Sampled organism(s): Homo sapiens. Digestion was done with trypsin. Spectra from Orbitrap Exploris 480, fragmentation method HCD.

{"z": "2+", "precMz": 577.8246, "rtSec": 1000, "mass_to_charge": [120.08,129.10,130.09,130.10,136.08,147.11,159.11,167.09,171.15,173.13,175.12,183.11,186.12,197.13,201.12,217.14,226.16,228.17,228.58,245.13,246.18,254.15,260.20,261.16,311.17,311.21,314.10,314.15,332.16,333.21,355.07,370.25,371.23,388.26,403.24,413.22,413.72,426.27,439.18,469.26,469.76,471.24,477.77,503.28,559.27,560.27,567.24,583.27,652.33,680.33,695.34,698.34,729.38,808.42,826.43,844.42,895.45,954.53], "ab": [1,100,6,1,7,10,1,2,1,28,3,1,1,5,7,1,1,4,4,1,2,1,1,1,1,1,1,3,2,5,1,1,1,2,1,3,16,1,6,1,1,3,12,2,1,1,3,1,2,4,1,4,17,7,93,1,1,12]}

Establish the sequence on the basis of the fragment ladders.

Neutral precursor mass: 1153.635 Da, from m/z 577.8246 at charge 2+.

With water plus a proton (19.018) as the starting point, the y ladder from the C-terminus reads:
y1 147.11: +128.09 = K
y2 260.20: +113.09 = L/I
y3 388.26: +128.06 = Q
y4 503.28: +115.02 = D
y6 729.38: +226.10 = a gap that may be E + P (this step gives no order)
y7 826.43: +97.05 = P
y8 954.53: +128.10 = K
Going from the last y ion to the whole peptide (MH+): 200.11 = a gap that may be L/I + S, or T + V (this step gives no order)

b ladder, read from the N-terminal end, beginning with a proton (1.007):
b2 201.12: +200.11 = a gap that may be L/I + S, or T + V (this step gives no order)
b4 426.27: +225.15 = a gap that may be K + P (this step gives no order)
b(n) 895.45: +469.18 = unidentified residues
Remaining mass between the last b ion and MH+ - H2O: 241.18 = a gap that may be K + L/I (this step gives no order)

Result: {200.11}KP{226.10}DQLK, incomplete where a mass is shown. Any L could be I.

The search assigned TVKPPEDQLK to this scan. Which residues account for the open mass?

TV weighs 200.116, for the gap of 200.11.
PE weighs 226.095, for the gap of 226.10.
The peptide's calculated mass is 1153.634 Da.

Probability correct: 99%
Peaks accounted for: y1-H2O at 129.10, y7 at 826.43, a2 at 173.13, y6 at 729.38, y7²⁺ at 413.72, y8²⁺ at 477.77, y8 at 954.53, y1 at 147.11, b2 at 201.12, y7-H2O at 808.42, internal PPED at 439.18, y1-NH3 at 130.09, internal PPEDQL at 680.33, internal VK at 228.17, y4 at 503.28, y3 at 388.26, internal PEDQL at 583.27, y8-NH3²⁺+i at 469.76, y2 at 260.20, y3-H2O at 370.25, y8-NH3²⁺ at 469.26, b4 at 426.27, b8 at 895.45, y3-NH3 at 371.23, b2-H2O at 183.11, internal KP at 226.16, b3-H2O at 311.21